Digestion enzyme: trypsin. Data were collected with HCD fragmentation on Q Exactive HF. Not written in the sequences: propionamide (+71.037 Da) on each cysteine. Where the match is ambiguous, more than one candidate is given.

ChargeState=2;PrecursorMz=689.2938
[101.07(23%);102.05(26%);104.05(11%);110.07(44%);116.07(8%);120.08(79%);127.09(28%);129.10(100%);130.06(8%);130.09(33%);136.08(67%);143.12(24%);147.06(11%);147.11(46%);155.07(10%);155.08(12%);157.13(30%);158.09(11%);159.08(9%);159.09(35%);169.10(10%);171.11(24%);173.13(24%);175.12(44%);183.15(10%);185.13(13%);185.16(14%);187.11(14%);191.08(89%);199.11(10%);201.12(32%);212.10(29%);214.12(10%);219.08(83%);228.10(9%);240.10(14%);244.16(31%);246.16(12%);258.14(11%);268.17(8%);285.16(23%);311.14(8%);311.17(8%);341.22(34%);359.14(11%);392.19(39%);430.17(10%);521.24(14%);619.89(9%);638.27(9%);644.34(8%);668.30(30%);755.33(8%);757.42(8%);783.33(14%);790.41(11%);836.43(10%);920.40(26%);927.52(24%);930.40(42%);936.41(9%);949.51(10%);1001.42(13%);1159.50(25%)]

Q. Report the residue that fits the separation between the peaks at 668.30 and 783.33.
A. The gap equals 115.03 and corresponds to aspartate (D), which has a residue mass of 115.03.

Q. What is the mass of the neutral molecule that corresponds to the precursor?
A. With 1.00728 as the proton mass, (m/z − 1.00728) × 2 = 1376.573 Da.

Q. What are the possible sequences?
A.
1) M(ox)AGTAFDFENMK (99%)

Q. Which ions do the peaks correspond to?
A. 129.10: y1-H2O+, 191.08: a2+, 219.08: b2+, 120.08: Imm-F, 147.11: y1+, 930.40: y7+, 392.19: y3+, 130.09: y1-NH3+, 668.30: y5+, 212.10: b3-CH4SO+, 102.05: Imm-E, 1159.50: y10+, 783.33: y6+, 521.24: y4+, 1001.42: y8+, 155.08: b2-CH4SO+, 104.05: Imm-M, 359.14: b4-H2O+, 430.17: b5-H2O+

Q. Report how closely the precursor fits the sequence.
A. m/z calculated: 689.2943. Resulting error: -0.7 ppm.

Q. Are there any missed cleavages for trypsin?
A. Missed cleavages: none.